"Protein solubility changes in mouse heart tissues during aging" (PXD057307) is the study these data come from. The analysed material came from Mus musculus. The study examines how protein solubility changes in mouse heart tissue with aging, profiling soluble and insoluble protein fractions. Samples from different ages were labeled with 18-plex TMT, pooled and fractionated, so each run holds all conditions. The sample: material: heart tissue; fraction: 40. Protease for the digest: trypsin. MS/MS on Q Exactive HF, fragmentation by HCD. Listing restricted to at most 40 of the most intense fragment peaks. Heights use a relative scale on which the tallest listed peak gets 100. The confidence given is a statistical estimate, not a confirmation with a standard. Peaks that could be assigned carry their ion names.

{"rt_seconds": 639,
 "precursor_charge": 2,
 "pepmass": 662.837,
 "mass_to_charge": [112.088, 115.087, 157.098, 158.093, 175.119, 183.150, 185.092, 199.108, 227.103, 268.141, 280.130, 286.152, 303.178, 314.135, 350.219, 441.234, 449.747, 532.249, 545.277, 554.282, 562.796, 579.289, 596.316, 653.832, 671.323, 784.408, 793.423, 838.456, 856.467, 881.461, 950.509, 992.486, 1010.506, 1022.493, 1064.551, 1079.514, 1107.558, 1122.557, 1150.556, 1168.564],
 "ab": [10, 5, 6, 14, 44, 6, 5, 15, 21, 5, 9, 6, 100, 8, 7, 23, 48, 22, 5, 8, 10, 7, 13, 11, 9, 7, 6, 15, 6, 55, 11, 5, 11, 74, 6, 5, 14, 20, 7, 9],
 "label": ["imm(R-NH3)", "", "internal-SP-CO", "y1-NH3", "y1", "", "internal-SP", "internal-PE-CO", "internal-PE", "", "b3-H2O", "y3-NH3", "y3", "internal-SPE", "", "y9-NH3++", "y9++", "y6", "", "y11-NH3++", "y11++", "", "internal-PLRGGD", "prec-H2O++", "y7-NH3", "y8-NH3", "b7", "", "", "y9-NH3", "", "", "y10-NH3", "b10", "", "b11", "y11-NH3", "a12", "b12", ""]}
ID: (ac)-ASPEPLRGGDGAR
Confidence: confident, 99%
Close rivals: -
Formula: C54H89N19O20
Calculated monoisotopic mass: 1323.6531 Da
Explained intensity: 87%
Backbone bonds with an ion: 6 of 12
Taxon: Mus musculus
Measured neutral mass: 1323.659 Da
Order not shown by the fragments: A1-S2, P3-E4, P5-R7, G8-D10